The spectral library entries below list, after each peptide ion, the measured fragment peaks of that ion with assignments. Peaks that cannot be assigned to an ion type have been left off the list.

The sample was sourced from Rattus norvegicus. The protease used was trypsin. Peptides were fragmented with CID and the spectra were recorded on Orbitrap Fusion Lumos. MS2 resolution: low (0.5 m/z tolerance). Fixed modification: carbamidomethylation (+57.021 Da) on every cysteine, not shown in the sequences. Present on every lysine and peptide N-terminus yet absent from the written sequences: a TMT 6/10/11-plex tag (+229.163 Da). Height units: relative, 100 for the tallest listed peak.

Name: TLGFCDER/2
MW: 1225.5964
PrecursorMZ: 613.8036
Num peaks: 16
175.15 2 y1
286.07 2 y2-H2O
287.11 4 y2-NH3
304.18 51 y2
331.19 3 b1
444.33 3 b2
501.24 3 b3
604.84 17 precursor-H2O^2
648.34 4 b4
783.28 5 y6
808.42 4 b5
896.35 4 y7
905.36 2 b6-H2O
923.42 100 b6
924.59 4 b6 isotope
1052.50 6 b7
Confidence in the match: 99%

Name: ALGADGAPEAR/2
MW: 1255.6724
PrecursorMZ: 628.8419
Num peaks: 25
246.14 26 y2
273.23 5 a1
301.11 11 b1
386.34 3 a2
414.32 8 b2
455.15 10 y4-NH3
471.27 7 b3
472.16 7 y4
542.24 6 b4
583.36 4 y6-NH3
584.35 2 y6-NH3 isotope
600.28 100 y6
619.82 56 precursor-H2O^2
657.35 83 b5
658.22 7 b5 isotope
714.41 6 b6
785.41 33 b7
843.34 22 y9
844.34 2 y9 isotope
882.42 4 b8
956.50 22 y10
957.60 2 y10 isotope
1011.52 51 b9
1012.41 2 b9 isotope
1082.50 8 b10
Confidence in the match: 99%

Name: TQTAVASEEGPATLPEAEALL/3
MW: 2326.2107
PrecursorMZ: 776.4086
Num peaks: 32
574.00 42 b9^2
602.50 100 b10^2
631.26 9 b4
645.37 14 y6
651.04 13 b11^2
713.36 7 b5-NH3
724.33 23 y7-H2O
725.26 9 y7-H2O isotope
730.40 37 b5
731.36 13 b5 isotope
736.77 54 b13^2
742.37 45 y7
743.29 18 y7 isotope
784.68 45 b14-H2O^2
793.68 18 b14^2
801.46 34 b6
802.42 11 b6 isotope
837.43 8 y8-H2O
855.44 28 y8
856.55 13 y8 isotope
888.37 16 b7
956.52 11 y9
1017.48 11 b8
1033.05 8 b19-H2O^2
1042.25 64 b19^2
1124.64 27 y11
1125.65 16 y11 isotope
1146.58 12 b9
1147.69 8 b9 isotope
1181.67 8 y12
1182.63 7 y12 isotope
1203.65 24 b10
Confidence in the match: 99%